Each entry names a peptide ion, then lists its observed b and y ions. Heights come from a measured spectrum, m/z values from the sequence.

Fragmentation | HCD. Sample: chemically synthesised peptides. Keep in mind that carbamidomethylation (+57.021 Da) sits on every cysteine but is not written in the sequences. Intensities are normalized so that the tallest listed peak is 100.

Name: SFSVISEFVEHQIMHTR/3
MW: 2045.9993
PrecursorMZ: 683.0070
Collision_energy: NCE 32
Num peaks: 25
175.12 12 y1
207.12 100 y3++
235.11 33 b2
276.17 5 y2
322.14 14 b3
393.21 2 y6++
413.23 10 y3
421.21 4 b4
461.74 6 y7++
526.26 4 y8++
544.27 12 y4
575.79 8 y9++
649.33 17 y10++
657.35 9 y5
713.85 11 y11++
757.36 63 y12++
785.41 12 y6
813.91 62 y13++
863.44 16 y14++
906.96 66 y15++
922.47 17 y7
1051.51 18 y8
1150.58 7 y9
1297.65 4 y10
1513.72 3 y12

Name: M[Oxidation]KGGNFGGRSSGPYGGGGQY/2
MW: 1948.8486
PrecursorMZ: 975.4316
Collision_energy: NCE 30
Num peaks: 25
276.14 77 b2
310.14 23 y2
333.16 23 b3
390.18 8 b4
504.22 23 b5
538.23 38 y6
651.29 15 b6
706.82 15 b14++
735.33 15 b15++
763.84 23 b16++
792.35 23 b17++
798.34 38 y8
820.87 23 b18++
855.36 31 y9
884.89 100 b19++
901.91 31 y19++
1008.47 15 b10
1095.50 15 b11
1152.52 23 b12
1242.55 15 y13
1299.57 85 y14
1412.64 23 b14
1446.64 31 y15
1617.70 15 y17
1674.73 54 y18

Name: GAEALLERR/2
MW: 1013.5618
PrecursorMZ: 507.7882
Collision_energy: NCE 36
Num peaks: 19
129.07 63 b2
175.12 100 y1
258.11 64 b3
287.18 7 y4++
329.15 53 b4
331.22 50 y2
343.72 13 y5++
379.24 91 y6++
442.23 21 b5
443.76 25 y7++
460.26 10 y3
479.28 14 y8++
555.31 8 b6
573.35 26 y4
684.36 5 b7
686.43 14 y5
757.47 17 y6
840.46 19 b8
886.51 6 y7

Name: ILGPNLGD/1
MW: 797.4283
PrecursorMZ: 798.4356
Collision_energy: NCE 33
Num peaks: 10
227.18 13 b2
284.20 14 b3
304.15 9 y3
418.19 9 y4
495.29 63 b5
515.25 88 y5
572.27 100 y6
608.38 29 b6
665.40 5 b7
685.35 17 y7

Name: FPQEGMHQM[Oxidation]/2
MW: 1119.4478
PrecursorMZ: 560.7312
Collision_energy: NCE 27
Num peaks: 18
166.05 18 y1
245.13 8 b2
294.11 7 y2
373.19 3 b3
414.18 1 b7++
431.17 6 y3
438.67 3 y7++
478.21 10 b8++
487.20 100 y8++
502.23 4 b4
562.21 2 y4
619.23 12 y5
690.29 2 b6
748.28 16 y6
827.35 8 b7
876.33 16 y7
955.41 2 b8
973.39 8 y8

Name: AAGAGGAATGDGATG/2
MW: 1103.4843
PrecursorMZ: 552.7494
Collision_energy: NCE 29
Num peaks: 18
143.08 14 b2
177.09 100 y2
200.10 27 b3
248.12 2 y3
271.14 18 b4
328.16 9 b5
385.18 13 b6
456.22 18 b7
477.19 4 y6
527.26 12 b8
578.24 6 y7
628.30 8 b9
649.28 3 y8
685.33 2 b10
800.35 5 b11
834.36 2 y11
857.37 30 b12
928.41 34 b13

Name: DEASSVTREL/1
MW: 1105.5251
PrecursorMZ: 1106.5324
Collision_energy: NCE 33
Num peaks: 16
245.08 12 b2
261.14 1 y2
316.11 20 b3
403.15 10 b4
417.25 7 y3
490.18 5 b5
518.29 8 y4
589.25 5 b6
617.36 5 y5
690.29 4 b7
704.39 6 y6
791.43 5 y7
846.40 20 b8
862.46 55 y8
975.44 13 b9
991.51 100 y9

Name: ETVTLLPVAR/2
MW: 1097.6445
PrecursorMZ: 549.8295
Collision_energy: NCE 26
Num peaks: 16
175.12 2 y1
231.10 12 b2
246.16 1 y2
278.18 1 y5++
330.17 4 b3
345.22 1 y3
385.25 4 y7++
431.21 6 b4
434.78 4 y8++
442.28 100 y4
544.30 4 b5
555.36 62 y5
657.38 2 b6
668.45 32 y6
769.49 46 y7
868.56 15 y8

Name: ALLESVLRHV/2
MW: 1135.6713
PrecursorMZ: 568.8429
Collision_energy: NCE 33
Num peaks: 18
118.09 3 y1
185.13 56 b2
255.15 14 y2
298.21 15 b3
355.72 5 y6++
411.25 17 y3
420.24 11 y7++
427.26 6 b4
476.78 28 y8++
510.30 5 b9++
524.33 28 y4
533.32 8 y9++
613.36 3 b6
623.40 22 y5
710.43 95 y6
839.47 100 y7
882.54 13 b8
952.56 66 y8

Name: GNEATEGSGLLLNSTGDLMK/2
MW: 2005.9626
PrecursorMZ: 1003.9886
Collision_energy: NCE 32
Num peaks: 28
147.11 17 y1
172.07 49 b2
278.15 24 y2
301.11 62 b3
372.15 20 b4
391.24 24 y3
473.20 16 b5
506.26 14 y4
563.29 40 y5
602.24 7 b6
659.26 4 b7
664.33 38 y6
746.30 5 b8
751.37 69 y7
803.32 4 b9
865.41 100 y8
916.40 7 b10
978.49 99 y9
1029.48 3 b11
1091.58 80 y10
1142.57 3 b12
1204.66 20 y11
1261.68 62 y12
1348.71 32 y13
1405.74 85 y14
1534.78 34 y15
1635.83 32 y16
1706.86 9 y17